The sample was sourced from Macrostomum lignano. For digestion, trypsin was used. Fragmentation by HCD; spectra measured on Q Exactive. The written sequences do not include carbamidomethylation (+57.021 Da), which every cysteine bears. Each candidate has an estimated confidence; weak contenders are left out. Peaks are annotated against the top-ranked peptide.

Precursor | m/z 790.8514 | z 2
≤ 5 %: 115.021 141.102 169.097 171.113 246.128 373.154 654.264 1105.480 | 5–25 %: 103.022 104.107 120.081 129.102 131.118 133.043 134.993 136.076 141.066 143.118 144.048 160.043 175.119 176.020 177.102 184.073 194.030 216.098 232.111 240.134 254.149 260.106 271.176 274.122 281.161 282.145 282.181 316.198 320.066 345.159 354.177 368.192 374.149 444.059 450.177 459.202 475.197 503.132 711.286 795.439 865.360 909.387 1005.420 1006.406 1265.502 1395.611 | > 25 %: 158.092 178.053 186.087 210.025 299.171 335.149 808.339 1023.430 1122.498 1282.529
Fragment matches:
  175.119 y1
  335.149 y2
  450.177 y3
  654.264 y5
  711.286 y6
  808.339 y7
  909.387 y8
  1023.430 y9
  1122.498 y10
  1282.529 y11
  1395.611 y12
  186.087 b2
  299.171 b3
  459.202 b4
  1005.420 y9-H2O
  1006.406 y9-NH3
  1105.480 y10-NH3
  1265.502 y11-NH3
  281.161 b3-H2O
  282.145 b3-NH3
  158.092 a2
  271.176 a3
  216.098 internal-NT
  232.111 internal-CV-CO
  246.128 internal-LC-CO
  260.106 internal-CV
  274.122 internal-LC
  345.159 internal-ALC
  374.149 internal-CVN
  475.197 internal-CVNT
  120.081 immonium F
  133.043 immonium C(cam)
Call: NALCVNTPGGFDCR
Confidence in the match: 99%
Modifications: only the fixed ones; Precursor mass error: +0.7 ppm; Matched intensity: 69%; Cleavages seen: 11 of 13; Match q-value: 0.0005; Neutral mass: 1579.688 Da; Residues the ladder does not order: N1-A2, G10-F11